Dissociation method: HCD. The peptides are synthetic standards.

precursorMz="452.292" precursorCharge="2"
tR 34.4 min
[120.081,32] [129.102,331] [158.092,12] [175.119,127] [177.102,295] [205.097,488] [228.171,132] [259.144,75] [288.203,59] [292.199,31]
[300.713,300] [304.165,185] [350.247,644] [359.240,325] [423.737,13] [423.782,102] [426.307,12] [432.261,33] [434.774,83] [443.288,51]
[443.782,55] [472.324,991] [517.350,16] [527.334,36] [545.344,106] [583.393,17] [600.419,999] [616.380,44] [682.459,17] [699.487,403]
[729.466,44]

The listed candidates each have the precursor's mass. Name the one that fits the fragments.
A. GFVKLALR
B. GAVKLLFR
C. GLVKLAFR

Candidate A: GFVKLALR. The b and y ions that match come to 15 for A, 3 for B and 3 for C.

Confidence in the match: confident
Fragment annotation:
mz,ion
175.119,y1
288.203,y2
359.240,y3
472.324,y4
600.419,y5
300.713,y5(2+)
699.487,y6
350.247,y6(2+)
423.782,y7(2+)
205.097,b2
304.165,b3
432.261,b4
545.344,b5
616.380,b6
729.466,b7
158.092,y1-NH3
583.393,y5-NH3
292.199,y5-NH3(2+)
682.459,y6-NH3
527.334,b5-H2O
177.102,a2
517.350,a5
443.288,prec-H2O(2+)
443.782,prec-NH3(2+)
228.171,int. VK
426.307,int. KLAL
120.081,immonium F